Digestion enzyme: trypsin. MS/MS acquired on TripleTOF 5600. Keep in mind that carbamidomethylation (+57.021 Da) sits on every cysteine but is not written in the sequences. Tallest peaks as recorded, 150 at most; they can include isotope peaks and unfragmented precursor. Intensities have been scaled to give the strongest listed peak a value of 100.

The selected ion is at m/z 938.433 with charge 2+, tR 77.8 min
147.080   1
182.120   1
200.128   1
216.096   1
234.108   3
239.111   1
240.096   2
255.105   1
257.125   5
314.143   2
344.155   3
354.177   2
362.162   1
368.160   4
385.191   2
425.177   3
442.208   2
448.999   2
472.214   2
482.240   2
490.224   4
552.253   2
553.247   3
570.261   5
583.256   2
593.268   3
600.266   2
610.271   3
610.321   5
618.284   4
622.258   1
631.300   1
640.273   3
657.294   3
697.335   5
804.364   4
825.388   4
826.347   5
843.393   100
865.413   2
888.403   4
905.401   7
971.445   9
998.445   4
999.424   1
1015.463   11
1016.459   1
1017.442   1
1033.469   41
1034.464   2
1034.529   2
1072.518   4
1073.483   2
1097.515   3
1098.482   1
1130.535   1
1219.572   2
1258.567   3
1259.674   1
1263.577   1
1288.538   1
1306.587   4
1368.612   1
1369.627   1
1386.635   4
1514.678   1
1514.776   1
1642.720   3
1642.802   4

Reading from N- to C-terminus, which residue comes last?
Q, glutamine.

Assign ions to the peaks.
234.11 -> y2 +SQ | 362.16 -> y3 +Q | 490.22 -> y4 +Q | 618.28 -> y5 +Q | 843.39 -> y7 +PQ | 971.45 -> y8 +Q | 1072.52 -> y9 +T | 1219.57 -> y10 +F | 1306.59 -> y11 +S | 257.13 -> b2 +QQ | 442.21 -> b4 +QG | 570.26 -> b5 +Q | 657.29 -> b6 +S | 804.36 -> b7 +F | 905.40 -> b8 +T | 1033.47 -> b9 +Q | 1130.54 -> b10 +P | 1258.57 -> b11 +Q | 1386.64 -> b12 +Q | 1514.68 -> b13 +Q | 216.10 -> y2-H2O | 344.16 -> y3-H2O | 472.21 -> y4-H2O | 600.27 -> y5-H2O | 825.39 -> y7-H2O | 239.11 -> b2-H2O | 240.10 -> b2-NH3 | 368.16 -> b3-NH3 | 425.18 -> b4-NH3 | 552.25 -> b5-H2O | 553.25 -> b5-NH3 | 640.27 -> b6-NH3 | 1015.46 -> b9-H2O | 1368.61 -> b12-H2O | 314.14 -> internal-QQG | 354.18 -> internal-QPQ | 1016.46 -> b9-H2O isotope | 1034.46 -> b9 isotope | 1369.63 -> b12-H2O isotope

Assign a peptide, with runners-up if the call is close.
QQQGQSFTQPQQQQSQ, probability 0.99

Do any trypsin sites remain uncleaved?
No missed sites.

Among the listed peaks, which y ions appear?
y2, y3, y4, y5, y7, y8, y9, y10 and y11.

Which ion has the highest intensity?
The ion observed at m/z 843.393 is y7. It represents the last 7 residues (PQQQQSQ), charge 1+.

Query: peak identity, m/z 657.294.
Peak m/z 657.294 -> b6: the first 6 residues (QQQGQS), charge 1+.